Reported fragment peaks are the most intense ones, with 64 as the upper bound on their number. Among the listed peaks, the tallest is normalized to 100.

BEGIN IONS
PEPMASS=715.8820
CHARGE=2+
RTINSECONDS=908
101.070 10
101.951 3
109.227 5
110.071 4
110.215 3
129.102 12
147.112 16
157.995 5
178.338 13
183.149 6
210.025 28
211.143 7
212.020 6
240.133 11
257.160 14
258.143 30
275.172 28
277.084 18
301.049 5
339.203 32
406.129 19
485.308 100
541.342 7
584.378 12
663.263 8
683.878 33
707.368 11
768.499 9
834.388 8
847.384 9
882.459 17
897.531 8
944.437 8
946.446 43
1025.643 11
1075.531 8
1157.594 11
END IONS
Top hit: M[Oxidation]EEKEALVPIQK (high, 99%)
Calculated mass: 1429.7487 Da | Explained intensity: 78% | Source protein: Dickkopf-like protein 1 (DKKL1, Q9UK85) | Position in protein: 143-154 | Neutral mass: 1429.749 Da
Fragment assignments:
y4 485.308
b8 946.446
precursor-CH4SO^2 683.878
int. PIQ 339.203
y2-NH3 258.143
y2 275.172
b3 406.129
b2 277.084
b8-CH4SO 882.459
y1 147.112
y2-H2O 257.160
y5 584.378
y1-H2O 129.102
y9 1025.643
precursor-NH3^2 707.368
imm. Q 101.070
y7 768.499
b7 847.384
b5 663.263
y8 897.531
int. PI 211.143
int. PI-CO 183.149

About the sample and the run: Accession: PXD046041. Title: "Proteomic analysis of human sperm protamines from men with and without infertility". The sample analysed here came from Homo sapiens. The study assesses protamine isoforms and post-translational modifications in human sperm to find how they differ in infertile men with reduced sperm motility or low sperm count. Sperm from fertile normozoospermic men, infertile asthenozoospermic men and infertile oligoasthenoteratozoospermic men were analysed by top-down and bottom-up LC-MS. These bottom-up runs digest gel-isolated protamine bands with trypsin, chymotrypsin or elastase. Sample details: material: sperm; extract: acid-extracted protamines, gel bands of protamine 1 and 2. Peptides were produced with trypsin as the protease. Instrument: Orbitrap Fusion Lumos.